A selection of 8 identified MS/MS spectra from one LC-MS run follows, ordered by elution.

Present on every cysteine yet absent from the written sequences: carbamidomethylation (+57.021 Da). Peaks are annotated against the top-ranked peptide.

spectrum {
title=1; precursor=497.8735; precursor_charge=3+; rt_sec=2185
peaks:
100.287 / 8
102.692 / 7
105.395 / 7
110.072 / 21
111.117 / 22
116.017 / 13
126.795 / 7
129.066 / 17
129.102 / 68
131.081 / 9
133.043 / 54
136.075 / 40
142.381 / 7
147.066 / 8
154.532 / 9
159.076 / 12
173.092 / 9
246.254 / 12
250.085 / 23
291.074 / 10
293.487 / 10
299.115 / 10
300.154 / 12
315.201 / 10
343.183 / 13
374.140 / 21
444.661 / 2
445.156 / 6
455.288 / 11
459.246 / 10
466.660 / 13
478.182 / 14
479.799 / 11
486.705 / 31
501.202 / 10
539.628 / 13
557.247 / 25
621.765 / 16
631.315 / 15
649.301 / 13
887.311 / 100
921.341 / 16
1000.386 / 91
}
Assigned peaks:
250.085 y(2) +CA
887.311 b(7)
557.247 b(9)++ +LL
621.765 b(10)++ +E
110.072 imm. H
133.043 imm. C(cam)
Candidate: KECCHGDLLECA, high, 90%
Mass error: +2.3 ppm
Cleavages seen: 3 of 11

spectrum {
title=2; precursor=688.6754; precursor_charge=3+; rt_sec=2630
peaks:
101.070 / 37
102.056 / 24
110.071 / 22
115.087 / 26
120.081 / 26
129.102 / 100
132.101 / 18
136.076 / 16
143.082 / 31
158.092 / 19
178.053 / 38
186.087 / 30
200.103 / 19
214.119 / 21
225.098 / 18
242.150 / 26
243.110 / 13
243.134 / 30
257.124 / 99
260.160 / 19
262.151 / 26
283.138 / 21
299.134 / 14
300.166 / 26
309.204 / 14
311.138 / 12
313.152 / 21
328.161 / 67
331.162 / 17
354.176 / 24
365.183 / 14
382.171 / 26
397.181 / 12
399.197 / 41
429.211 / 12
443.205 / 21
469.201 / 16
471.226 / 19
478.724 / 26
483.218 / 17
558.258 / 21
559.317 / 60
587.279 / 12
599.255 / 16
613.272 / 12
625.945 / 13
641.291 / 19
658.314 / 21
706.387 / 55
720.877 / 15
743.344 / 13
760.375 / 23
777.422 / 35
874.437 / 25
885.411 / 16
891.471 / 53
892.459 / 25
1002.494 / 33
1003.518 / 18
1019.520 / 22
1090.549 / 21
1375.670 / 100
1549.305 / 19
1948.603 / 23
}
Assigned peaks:
132.101 y(1) +I
260.160 y(2) +Q
559.317 y(5) +KGN
706.387 y(6) +F
777.422 y(7) +A
891.471 y(8) +N
1019.520 y(9) +Q
1090.549 y(10) +A
143.082 b(2) +AA
257.124 b(3) +N
328.161 b(4) +A
399.197 b(5) +A
587.279 b(7) +ST
658.314 b(8) +A
242.150 y(2)-H2O
243.134 y(2)-NH3
874.437 y(8)-NH3
1002.494 y(9)-NH3
311.138 b(4)-NH3
382.171 b(5)-NH3
469.201 b(6)-NH3
641.291 b(8)-NH3
885.411 b(11)-H2O
115.087 a(2)
300.166 a(4)
158.092 internal AN-CO
186.087 internal AN
200.103 internal AQ
243.110 internal QN
331.162 internal AAST
101.070 imm. Q
120.081 imm. F
Candidate: AANAASTAASSAAQNAFKGNQI, very high, 99%
Mass error: +0.6 ppm
Cleavages seen: 14 of 21

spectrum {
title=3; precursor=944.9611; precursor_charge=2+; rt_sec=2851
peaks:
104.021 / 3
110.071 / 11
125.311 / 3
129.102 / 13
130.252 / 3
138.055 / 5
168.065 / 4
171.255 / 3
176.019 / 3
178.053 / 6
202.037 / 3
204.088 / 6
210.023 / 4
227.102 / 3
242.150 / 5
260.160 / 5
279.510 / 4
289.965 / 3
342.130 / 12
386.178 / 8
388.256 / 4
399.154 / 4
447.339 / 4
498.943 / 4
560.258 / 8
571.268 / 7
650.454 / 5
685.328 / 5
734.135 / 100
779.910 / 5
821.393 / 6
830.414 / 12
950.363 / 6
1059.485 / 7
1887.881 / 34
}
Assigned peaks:
260.160 y(2) +QI
388.256 y(3) +K
830.414 y(7)
386.178 b(3) +TFH
685.328 b(6) +ADI
1059.485 b(9) +CTL
242.150 y(2)-H2O
110.071 imm. H
Candidate: TFHADICTLPDTEKQI, high, 90%
Mass error: +2.1 ppm
Cleavages seen: 5 of 15

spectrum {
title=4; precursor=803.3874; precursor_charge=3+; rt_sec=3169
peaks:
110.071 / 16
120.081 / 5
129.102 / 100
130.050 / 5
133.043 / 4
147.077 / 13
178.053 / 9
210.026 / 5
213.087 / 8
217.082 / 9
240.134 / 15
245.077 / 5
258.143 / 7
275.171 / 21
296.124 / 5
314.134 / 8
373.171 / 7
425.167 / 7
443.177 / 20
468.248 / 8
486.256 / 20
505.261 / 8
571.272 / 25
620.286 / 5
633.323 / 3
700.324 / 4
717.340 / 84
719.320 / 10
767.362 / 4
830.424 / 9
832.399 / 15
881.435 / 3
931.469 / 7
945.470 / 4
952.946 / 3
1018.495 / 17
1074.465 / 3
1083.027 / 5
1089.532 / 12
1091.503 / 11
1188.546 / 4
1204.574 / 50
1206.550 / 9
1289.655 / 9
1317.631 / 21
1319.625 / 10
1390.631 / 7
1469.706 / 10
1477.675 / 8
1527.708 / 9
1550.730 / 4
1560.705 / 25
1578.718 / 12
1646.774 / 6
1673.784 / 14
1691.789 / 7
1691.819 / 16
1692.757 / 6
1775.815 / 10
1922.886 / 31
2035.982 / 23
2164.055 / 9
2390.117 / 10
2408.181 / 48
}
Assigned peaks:
147.077 y(1) +Q
275.171 y(2) +K
505.261 y(4) +TE
620.286 y(5) +D
717.340 y(6) +P
830.424 y(7) +L
931.469 y(8) +T
1091.503 y(9) +C
1319.625 y(11) +DI
1390.631 y(12) +A
1527.708 y(13) +H
1775.815 y(15) +TF
1922.886 y(16) +F
2035.982 y(17) +L
2164.055 y(18) +K
245.077 b(2) +DE
373.171 b(3) +K
486.256 b(4) +L
633.323 b(5) +F
881.435 b(7) +TF
1018.495 b(8) +H
1089.532 b(9) +A
1204.574 b(10) +D
1317.631 b(11) +I
1477.675 b(12) +C
1578.718 b(13) +T
1691.819 b(14) +L
130.050 y(1)-NH3
258.143 y(2)-NH3
700.324 y(6)-NH3
1074.465 y(9)-NH3
952.946 y(16)-H2O++
468.248 b(4)-H2O
1560.705 b(13)-H2O
1673.784 b(14)-H2O
217.082 a(2)
1289.655 a(11)
1550.730 a(13)
213.087 internal PD
296.124 internal PDT-H2O
314.134 internal PDT
443.177 internal PDTE
571.272 internal PDTEK
110.071 imm. H
120.081 imm. F
133.043 imm. C(cam)
Candidate: DEKLFTFHADICTLPDTEKQ, very high, 99%
Mass error: +1.6 ppm
Cleavages seen: 16 of 19

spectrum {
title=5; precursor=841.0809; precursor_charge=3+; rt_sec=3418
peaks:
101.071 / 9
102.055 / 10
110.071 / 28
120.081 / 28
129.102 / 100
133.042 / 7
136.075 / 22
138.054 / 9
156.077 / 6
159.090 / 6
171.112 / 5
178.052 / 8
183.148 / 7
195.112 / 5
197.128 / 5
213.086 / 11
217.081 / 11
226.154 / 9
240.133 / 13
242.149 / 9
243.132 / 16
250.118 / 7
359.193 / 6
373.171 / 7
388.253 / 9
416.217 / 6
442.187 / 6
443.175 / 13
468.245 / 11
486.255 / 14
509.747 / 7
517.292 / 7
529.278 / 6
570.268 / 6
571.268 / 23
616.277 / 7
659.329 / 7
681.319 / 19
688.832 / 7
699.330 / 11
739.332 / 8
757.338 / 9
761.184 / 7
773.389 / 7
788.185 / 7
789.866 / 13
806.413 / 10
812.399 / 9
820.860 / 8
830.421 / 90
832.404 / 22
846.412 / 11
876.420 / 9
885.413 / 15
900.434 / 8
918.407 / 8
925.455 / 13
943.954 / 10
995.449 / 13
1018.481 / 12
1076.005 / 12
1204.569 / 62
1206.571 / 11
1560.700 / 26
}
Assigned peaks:
388.253 y(3) +KQI
517.292 y(4) +E
830.421 y(7) +PDT
373.171 b(3) +DEK
486.255 b(4) +L
1018.481 b(8)
509.747 b(8)++
1204.569 b(10) +AD
659.329 b(11)++ +I
739.332 b(12)++ +C
789.866 b(13)++ +T
846.412 b(14)++ +L
242.149 y(2)-H2O
243.132 y(2)-NH3
812.399 y(7)-H2O
885.413 y(15)-H2O++
468.245 b(4)-H2O
1560.700 b(13)-H2O
217.081 a(2)
213.086 internal PD
359.193 internal TEK
443.175 internal PDTE
571.268 internal PDTEK
699.330 internal PDTEKQ
101.071 imm. Q
102.055 imm. E
110.071 imm. H
120.081 imm. F
133.042 imm. C(cam)
Candidate: DEKLFTFHADICTLPDTEKQI, very high, 99%
Mass error: +0.1 ppm
Cleavages seen: 10 of 20

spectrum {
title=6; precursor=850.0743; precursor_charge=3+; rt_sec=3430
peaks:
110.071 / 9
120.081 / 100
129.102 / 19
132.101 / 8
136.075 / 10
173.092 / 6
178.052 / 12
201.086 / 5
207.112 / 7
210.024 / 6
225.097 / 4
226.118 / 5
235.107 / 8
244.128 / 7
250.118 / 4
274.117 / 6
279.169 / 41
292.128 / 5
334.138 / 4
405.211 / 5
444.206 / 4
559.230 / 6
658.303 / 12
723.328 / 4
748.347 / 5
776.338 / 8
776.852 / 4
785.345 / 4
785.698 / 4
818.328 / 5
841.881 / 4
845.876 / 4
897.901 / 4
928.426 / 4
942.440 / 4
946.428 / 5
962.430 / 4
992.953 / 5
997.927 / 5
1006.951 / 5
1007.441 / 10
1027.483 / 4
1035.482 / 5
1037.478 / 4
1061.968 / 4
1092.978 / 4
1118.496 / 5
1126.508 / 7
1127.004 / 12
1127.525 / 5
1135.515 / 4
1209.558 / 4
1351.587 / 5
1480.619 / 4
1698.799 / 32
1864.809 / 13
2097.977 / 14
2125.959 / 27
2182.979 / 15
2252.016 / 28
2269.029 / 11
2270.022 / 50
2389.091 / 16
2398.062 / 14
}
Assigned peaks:
132.101 y(1) +L
279.169 y(2) +F
201.086 b(2) +AE
444.206 b(4) +DK
559.230 b(5) +D
658.303 b(6) +V
818.328 b(7) +C
946.428 b(8) +K
1351.587 b(11) +NYQ
1480.619 b(12) +E
776.338 b(13)++ +A
897.901 b(15)++ +KD
1006.951 b(17)++ +AF
2125.959 b(18) +L
2182.979 b(19) +G
2270.022 b(20) +S
1135.515 b(20)++
405.211 y(4)-H2O
928.426 b(8)-H2O
2252.016 b(20)-H2O
1126.508 b(20)-H2O++
1127.004 b(20)-NH3++
173.092 a(2)
2097.977 a(18)
207.112 internal SF-CO
235.107 internal SF
244.128 internal DK
292.128 internal YQ
334.138 internal DAF
120.081 imm. F
136.075 imm. Y
Candidate: AEDKDVCKNYQEAKDAFLGSFL, very high, 99%
Mass error: +2.3 ppm
Cleavages seen: 15 of 21

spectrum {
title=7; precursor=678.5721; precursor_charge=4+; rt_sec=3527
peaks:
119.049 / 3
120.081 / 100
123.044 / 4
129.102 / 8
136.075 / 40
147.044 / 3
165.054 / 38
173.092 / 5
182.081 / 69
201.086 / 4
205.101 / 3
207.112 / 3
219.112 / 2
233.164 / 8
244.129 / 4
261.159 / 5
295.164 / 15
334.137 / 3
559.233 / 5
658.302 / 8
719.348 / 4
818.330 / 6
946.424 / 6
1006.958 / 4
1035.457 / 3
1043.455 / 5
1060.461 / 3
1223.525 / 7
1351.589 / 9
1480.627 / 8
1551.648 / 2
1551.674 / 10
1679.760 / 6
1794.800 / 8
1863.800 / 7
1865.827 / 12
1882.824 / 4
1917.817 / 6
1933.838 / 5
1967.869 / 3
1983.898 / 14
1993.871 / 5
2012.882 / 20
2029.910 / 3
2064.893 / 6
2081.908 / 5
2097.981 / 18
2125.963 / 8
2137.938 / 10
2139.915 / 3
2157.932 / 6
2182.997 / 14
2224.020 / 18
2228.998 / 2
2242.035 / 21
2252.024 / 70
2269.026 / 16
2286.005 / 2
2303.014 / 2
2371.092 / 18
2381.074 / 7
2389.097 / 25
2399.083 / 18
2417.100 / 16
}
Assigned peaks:
182.081 y(1) +Y
295.164 y(2) +L
201.086 b(2) +AE
559.233 b(5) +DKD
658.302 b(6) +V
818.330 b(7) +C
946.424 b(8) +K
1060.461 b(9) +N
1223.525 b(10) +Y
1351.589 b(11) +Q
1480.627 b(12) +E
1551.674 b(13) +A
1679.760 b(14) +K
1794.800 b(15) +D
1865.827 b(16) +A
2012.882 b(17) +F
1006.958 b(17)++
2125.963 b(18) +L
2182.997 b(19) +G
2417.100 b(21) +SF
2252.024 b(20)-H2O
2399.083 b(21)-H2O
173.092 a(2)
2097.981 a(18)
2389.097 a(21)
219.112 internal AF
233.164 internal FL-CO
244.129 internal DK
261.159 internal FL
334.137 internal DAF
120.081 imm. F
136.075 imm. Y
Candidate: AEDKDVCKNYQEAKDAFLGSFLY, very high, 99%
Mass error: +0.3 ppm
Cleavages seen: 18 of 22

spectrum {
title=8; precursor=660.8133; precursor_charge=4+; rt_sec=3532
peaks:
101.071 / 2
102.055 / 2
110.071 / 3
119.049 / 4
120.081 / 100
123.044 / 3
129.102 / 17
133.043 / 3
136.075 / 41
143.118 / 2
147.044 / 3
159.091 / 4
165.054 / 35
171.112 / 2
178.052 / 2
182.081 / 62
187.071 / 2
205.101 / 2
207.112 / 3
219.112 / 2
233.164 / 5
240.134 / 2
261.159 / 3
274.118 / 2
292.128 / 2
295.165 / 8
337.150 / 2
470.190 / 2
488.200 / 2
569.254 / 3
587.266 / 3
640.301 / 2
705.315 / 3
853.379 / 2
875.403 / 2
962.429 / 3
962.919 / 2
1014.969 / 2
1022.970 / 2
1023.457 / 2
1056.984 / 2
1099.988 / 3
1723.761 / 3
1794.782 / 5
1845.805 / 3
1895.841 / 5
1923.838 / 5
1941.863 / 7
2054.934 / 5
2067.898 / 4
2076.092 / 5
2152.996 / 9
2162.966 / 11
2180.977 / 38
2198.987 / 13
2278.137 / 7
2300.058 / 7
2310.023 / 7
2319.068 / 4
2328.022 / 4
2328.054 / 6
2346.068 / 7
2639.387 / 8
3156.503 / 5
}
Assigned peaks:
182.081 y(1) +Y
295.165 y(2) +L
2152.996 y(18)
488.200 b(4)
587.266 b(5) +V
875.403 b(7) +CK
705.315 b(11)++
1723.761 b(14) +AKD
1794.782 b(15) +A
1941.863 b(16) +F
2054.934 b(17) +L
2198.987 b(19) +GS
1099.988 b(19)++
2346.068 b(20) +F
470.190 b(4)-H2O
569.254 b(5)-H2O
853.379 b(14)-H2O++
1923.838 b(16)-H2O
962.429 b(16)-H2O++
962.919 b(16)-NH3++
2180.977 b(19)-H2O
2328.054 b(20)-H2O
102.055 a(1)
143.118 internal LG-CO
171.112 internal LG
187.071 internal DA
219.112 internal AF
233.164 internal FL-CO
261.159 internal FL
292.128 internal YQ
101.071 imm. Q
120.081 imm. F
133.043 imm. C(cam)
136.075 imm. Y
Candidate: EDKDVCKNYQEAKDAFLGSFLY, very high, 99%
Mass error: +1.0 ppm
Cleavages seen: 11 of 21

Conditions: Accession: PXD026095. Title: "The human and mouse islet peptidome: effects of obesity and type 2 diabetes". Species in the dataset: Homo sapiens and Mus musculus. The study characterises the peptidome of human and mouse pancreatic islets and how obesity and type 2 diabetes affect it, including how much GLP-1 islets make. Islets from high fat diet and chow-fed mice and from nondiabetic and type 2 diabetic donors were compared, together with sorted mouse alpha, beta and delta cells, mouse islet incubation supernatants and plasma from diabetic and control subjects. Proteolytic digestion was not part of the sample preparation. Spectra from Q Exactive.